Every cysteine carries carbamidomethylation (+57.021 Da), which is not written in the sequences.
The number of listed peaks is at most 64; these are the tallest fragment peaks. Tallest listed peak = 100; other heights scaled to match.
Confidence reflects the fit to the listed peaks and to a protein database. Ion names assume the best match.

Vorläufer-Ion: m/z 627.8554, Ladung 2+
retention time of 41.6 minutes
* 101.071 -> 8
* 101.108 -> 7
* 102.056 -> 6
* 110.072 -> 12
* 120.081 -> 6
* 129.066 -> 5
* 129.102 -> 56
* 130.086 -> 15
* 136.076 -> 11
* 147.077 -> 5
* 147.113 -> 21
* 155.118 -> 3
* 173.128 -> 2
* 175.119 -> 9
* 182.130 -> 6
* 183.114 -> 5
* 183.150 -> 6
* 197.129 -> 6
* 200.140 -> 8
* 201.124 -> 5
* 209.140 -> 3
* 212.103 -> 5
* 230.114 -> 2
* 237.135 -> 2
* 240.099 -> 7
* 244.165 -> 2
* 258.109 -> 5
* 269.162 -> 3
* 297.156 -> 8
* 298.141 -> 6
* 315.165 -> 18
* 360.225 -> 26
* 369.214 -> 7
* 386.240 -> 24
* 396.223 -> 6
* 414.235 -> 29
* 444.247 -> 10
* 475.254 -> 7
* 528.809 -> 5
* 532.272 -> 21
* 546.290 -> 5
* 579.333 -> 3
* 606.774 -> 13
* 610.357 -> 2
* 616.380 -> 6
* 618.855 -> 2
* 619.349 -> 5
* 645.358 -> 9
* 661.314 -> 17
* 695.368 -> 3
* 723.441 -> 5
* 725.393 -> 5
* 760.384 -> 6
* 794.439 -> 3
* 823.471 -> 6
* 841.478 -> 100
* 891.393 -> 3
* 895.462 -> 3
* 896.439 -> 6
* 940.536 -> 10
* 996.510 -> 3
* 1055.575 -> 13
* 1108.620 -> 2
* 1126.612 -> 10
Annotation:
147.113 → y1+ +K
360.225 → y4+ +GGV
475.254 → y5+ +D
532.272 → y6+ +G
645.358 → y7+ +I
841.478 → y9+ +PV
1055.575 → y11+ +DV
1126.612 → y12+ +A
200.140 → b2+ +KA
315.165 → b3+ +D
414.235 → b4+ +V
610.357 → b6+ +PV
723.441 → b7+ +I
129.102 → y1-H2O+
130.086 → y1-NH3+
823.471 → y9-H2O+
182.130 → b2-H2O+
183.114 → b2-NH3+
297.156 → b3-H2O+
298.141 → b3-NH3+
396.223 → b4-H2O+
546.290 → b12-NH3++
101.108 → a1+
386.240 → a4+
618.855 → p-H2O++
619.349 → p-NH3++
197.129 → int(VP)
What it could be:
#1 KADVPVIGDGGVK - very high
Calculated mass: 1253.6980 Da; Mass error: -1.4 ppm; Explained intensity: 67%; Cleavages seen: 9 of 12; Protein match: Inosine-5'-monophosphate dehydrogenase (guaB, A0A3G8M4B4); Position in protein: 336-348; Order taken from the database: P5-V6, G10-V12

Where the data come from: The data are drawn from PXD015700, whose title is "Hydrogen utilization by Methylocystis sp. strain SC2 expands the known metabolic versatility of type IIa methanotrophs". In terms of species, the sample is from Methylocystis hydrogenophila. Peptides were generated by digestion with trypsin. What were the spectra measured on? Q Exactive.